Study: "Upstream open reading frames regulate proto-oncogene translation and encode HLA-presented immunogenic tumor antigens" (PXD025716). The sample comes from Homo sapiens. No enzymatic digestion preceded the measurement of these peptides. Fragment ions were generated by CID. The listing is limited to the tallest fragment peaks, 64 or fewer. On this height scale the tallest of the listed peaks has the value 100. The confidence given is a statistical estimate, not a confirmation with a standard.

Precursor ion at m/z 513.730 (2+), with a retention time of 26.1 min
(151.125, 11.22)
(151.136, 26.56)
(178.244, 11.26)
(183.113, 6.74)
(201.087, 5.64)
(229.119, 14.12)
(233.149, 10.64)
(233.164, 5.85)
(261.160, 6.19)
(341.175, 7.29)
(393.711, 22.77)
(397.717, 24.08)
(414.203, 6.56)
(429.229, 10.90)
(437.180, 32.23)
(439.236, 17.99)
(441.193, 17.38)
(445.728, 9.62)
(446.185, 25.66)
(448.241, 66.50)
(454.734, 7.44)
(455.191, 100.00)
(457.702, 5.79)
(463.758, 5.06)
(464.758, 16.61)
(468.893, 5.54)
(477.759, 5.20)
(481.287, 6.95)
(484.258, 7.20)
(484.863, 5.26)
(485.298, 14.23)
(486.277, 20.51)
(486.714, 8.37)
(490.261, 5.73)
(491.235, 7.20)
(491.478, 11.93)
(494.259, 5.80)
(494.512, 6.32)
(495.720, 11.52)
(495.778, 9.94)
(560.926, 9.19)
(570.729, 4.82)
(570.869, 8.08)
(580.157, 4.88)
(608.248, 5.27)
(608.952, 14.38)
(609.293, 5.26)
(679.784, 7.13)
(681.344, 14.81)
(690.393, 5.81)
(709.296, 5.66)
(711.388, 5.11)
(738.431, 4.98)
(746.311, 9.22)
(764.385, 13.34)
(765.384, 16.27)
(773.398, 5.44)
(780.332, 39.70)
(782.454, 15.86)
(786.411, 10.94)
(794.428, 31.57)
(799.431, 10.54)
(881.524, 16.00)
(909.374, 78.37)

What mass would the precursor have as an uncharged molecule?
In daltons, 1025.445, from (m/z − 1.00728) × 2.

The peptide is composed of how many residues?
9 residues.

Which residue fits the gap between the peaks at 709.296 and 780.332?
Peak-to-peak difference 71.036; matches alanine (A), residue mass 71.037.

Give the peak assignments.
{"608.248": "b5+", "709.296": "b6+", "780.332": "b7+", "909.374": "b8+", "455.191": "b8++", "229.119": "y2-H2O+", "446.185": "b8-H2O++"}

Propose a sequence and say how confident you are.
1. YGHYSTAEV (0.95)

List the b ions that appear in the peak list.
b5, b6, b7 and b8.